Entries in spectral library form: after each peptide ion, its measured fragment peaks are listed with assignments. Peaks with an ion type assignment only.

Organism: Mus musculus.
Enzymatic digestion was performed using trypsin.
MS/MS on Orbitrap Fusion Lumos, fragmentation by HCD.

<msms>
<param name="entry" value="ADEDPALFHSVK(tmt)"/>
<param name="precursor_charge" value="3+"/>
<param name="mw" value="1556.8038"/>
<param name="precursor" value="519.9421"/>
<mzs>120.081 141.102 159.076 169.097 187.071 213.087 217.082 225.098 227.066 230.170 245.077 257.140 282.181 284.124 285.135 298.104 316.114 341.216 350.221 360.104 372.167 376.276 397.208 398.218 413.167 414.750 423.756 429.250 475.344 480.297 506.811 515.816 544.366 555.337 562.376 564.342 566.308 621.855 653.341 681.425 699.435 743.890 828.493 846.503 959.587 1030.624</mzs>
<intensities>35 64 197 221 268 44 100 38 59 77 156 43 251 119 111 25 31 125 291 70 23 379 47 31 43 68 79 47 312 84 26 96 53 54 999 356 67 27 31 63 680 22 23 400 82 37</intensities>
<ion>"Imm-F" "int PA-CO" "a2" "int PA" "b2" "int DP" "int DE-CO" "int HS" "int DE-H2O" "intact tag" "int DE" "int FH-CO" "int PAL" "int DPA" "int FH" "b3-H2O" "b3" "y4-H2O²⁺" "y4²⁺" "int DED" "int FHS" "y1" "int DPAL" "int LFH" "int EDPA" "y5-H2O²⁺" "y5²⁺" "int PALF" "y2" "y6²⁺" "y7-H2O²⁺" "y7²⁺" "y3-H2O" "y8-H2O²⁺" "y3" "y8²⁺" "int PALFH" "y9²⁺" "int PALFHS" "y4-H2O" "y4" "y11²⁺" "y5-H2O" "y5" "y6" "y7"</ion>
</msms>
How sure: 99%

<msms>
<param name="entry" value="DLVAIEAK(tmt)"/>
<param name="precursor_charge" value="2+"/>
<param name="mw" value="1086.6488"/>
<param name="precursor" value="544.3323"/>
<mzs>143.118 157.134 171.113 185.128 185.165 201.123 213.160 215.139 229.118 230.170 243.134 284.197 310.176 314.171 328.187 371.229 376.276 399.224 447.313 558.345 576.356 641.345 689.440 760.477 859.545</mzs>
<intensities>90 93 122 54 19 761 19 34 759 269 34 16 27 22 524 18 464 178 674 140 999 37 551 696 58</intensities>
<ion>"int VA-CO" "int AI-CO" "int VA" "int AI" "int LV-CO" "a2" "int LV" "int IE-CO" "b2" "intact tag" "int IE" "int LVA" "b3-H2O" "int AIE" "b3" "a4" "y1" "b4" "y2" "y3-H2O" "y3" "b6" "y4" "y5" "y6"</ion>
</msms>
How sure: 99%

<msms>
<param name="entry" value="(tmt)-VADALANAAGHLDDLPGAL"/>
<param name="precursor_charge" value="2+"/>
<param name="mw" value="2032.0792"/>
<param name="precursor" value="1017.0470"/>
<mzs>155.081 167.093 186.087 195.088 223.155 226.119 230.170 251.150 266.125 301.244 308.172 329.239 357.213 400.276 423.199 481.204 515.303 586.340 610.833 667.375 671.429 699.424 724.889 770.461 773.397 782.402 838.943 856.508 884.504 927.546 955.540 998.582 1009.552 1026.578 1066.573 1083.599 1192.663 1220.658 1563.794</mzs>
<intensities>73 117 41 106 36 119 198 56 47 82 52 148 195 84 40 160 457 370 280 100 79 475 271 410 113 887 76 55 479 60 488 41 51 553 85 999 40 67 90</intensities>
<ion>"int PG" "int GH-CO" "int AN" "int GH" "int HL-CO" "int PGA" "intact tag" "int HL" "int AGH" "a1" "int GHL" "b1" "y4" "b2" "int GHLD" "int HLDD" "b3" "b4" "b11²⁺" "b12²⁺" "a5" "b5" "b13²⁺" "b6" "b14-H2O²⁺" "b14²⁺" "b15²⁺" "a7" "b7" "a8" "b8" "a9" "b9-NH3" "b9" "b10-NH3" "b10" "a11" "b11" "b14"</ion>
</msms>
How sure: 99%

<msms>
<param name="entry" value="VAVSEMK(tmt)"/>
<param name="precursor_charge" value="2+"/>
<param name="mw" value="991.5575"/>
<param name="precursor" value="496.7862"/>
<mzs>143.118 159.113 169.097 171.113 187.107 189.087 199.071 217.082 230.170 240.134 258.144 270.181 298.140 316.150 339.202 353.194 376.276 387.187 507.316 618.348 636.358 705.380 723.390 804.448 822.458 893.495</mzs>
<intensities>251 43 21 406 53 54 20 71 150 18 33 28 53 29 14 13 432 18 558 65 313 65 999 19 203 62</intensities>
<ion>"a2" "int VS-CO" "int VS-H2O" "b2" "int VS" "int SE-CO" "int SE-H2O" "int SE" "intact tag" "int AVS-H2O" "int AVS" "b3" "int VSE-H2O" "int VSE" "b4-H2O" "y4-H2O²⁺" "y1" "int AVSE" "y2" "y3-H2O" "y3" "y4-H2O" "y4" "y5-H2O" "y5" "y6"</ion>
</msms>
How sure: 99%

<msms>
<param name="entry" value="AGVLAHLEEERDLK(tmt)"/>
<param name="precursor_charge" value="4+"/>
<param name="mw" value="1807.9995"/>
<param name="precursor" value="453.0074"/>
<mzs>230.170 270.181 322.188 376.276 380.748 445.269 466.591 489.360 509.790 510.292 565.307 565.807 574.312 604.387 630.854 699.383 734.902 743.461 1130.590</mzs>
<intensities>410 174 315 422 132 376 199 366 171 190 80 99 490 265 999 347 252 65 67</intensities>
<ion>"intact tag" "int GVL" "int LAH" "y1" "y4²⁺" "y5²⁺" "y9³⁺" "y2" "y6²⁺" "y6²⁺ 13C" "y7-H2O²⁺" "y7-H2O²⁺ 13C" "y7²⁺" "y3" "y8²⁺" "y9²⁺" "y10²⁺" "y4-NH3" "y7-NH3"</ion>
</msms>
How sure: 99%